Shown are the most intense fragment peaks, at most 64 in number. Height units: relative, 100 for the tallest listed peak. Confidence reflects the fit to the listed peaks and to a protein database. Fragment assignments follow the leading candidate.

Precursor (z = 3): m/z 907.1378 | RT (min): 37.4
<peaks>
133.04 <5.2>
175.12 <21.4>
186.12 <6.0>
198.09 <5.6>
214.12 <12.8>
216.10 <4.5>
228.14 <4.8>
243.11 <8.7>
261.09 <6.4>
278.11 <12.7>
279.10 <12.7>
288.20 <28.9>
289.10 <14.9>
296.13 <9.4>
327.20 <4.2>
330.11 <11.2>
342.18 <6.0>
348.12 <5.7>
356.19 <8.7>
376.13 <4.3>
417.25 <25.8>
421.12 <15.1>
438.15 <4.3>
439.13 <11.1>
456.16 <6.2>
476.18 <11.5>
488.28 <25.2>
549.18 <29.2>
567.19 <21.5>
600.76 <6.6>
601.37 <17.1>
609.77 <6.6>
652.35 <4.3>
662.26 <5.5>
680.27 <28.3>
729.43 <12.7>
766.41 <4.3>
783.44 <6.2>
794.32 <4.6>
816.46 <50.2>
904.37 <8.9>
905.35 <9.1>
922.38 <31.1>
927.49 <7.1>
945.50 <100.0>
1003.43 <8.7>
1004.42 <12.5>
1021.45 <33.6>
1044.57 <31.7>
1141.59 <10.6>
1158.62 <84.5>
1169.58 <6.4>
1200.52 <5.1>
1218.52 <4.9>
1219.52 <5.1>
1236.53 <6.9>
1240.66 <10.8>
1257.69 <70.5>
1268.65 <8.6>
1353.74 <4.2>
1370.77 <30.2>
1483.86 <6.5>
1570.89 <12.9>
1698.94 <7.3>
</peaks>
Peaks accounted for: 175.12: y(1), 288.20: y(2), 417.25: y(3), 488.28: y(4), 601.37: y(5), 729.43: y(6), 816.46: y(7), 945.50: y(8), 1044.57: y(9), 1158.62: y(10), 1257.69: y(11), 1370.77: y(12), 1483.86: y(13), 1570.89: y(14), 1698.94: y(15), 279.10: b(2), 439.13: b(3), 567.19: b(4), 680.27: b(5), 794.32: b(6), 922.38: b(7), 1021.45: b(8), 1236.53: b(10), 927.49: y(8)-H2O, 1141.59: y(10)-NH3, 1240.66: y(11)-NH3, 1353.74: y(12)-NH3, 261.09: b(2)-H2O, 421.12: b(3)-H2O, 549.18: b(4)-H2O, 662.26: b(5)-H2O, 904.37: b(7)-H2O, 905.35: b(7)-NH3, 1003.43: b(8)-H2O, 1004.42: b(8)-NH3, 1218.52: b(10)-H2O, 1219.52: b(10)-NH3, 186.12: internal VN-CO, 198.09: internal QS-H2O, 214.12: internal VN, 216.10: internal QS, 228.14: internal LN, 243.11: internal NQ, 289.10: internal C[Carbamidomethyl]Q, 327.20: internal IVN, 342.18: internal NQV, 356.19: internal QLN, 133.04: imm C(cam)
Sequence: YS[Formyl]C[Carbamidomethyl]QLNQVQSLIVNVESQLAEIR
Certainty: 55%
Also possible: [Formyl]-YSC[Carbamidomethyl]QLNQVQSLIVNVESQLAEIR (30%); other (15%)
Too few site-determining ions to place the modification firmly.
Neutral mass: 2718.392 Da

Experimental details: Peptides were generated by digestion with trypsin. The spectra come from Orbitrap Fusion Lumos, and fragmentation was by HCD.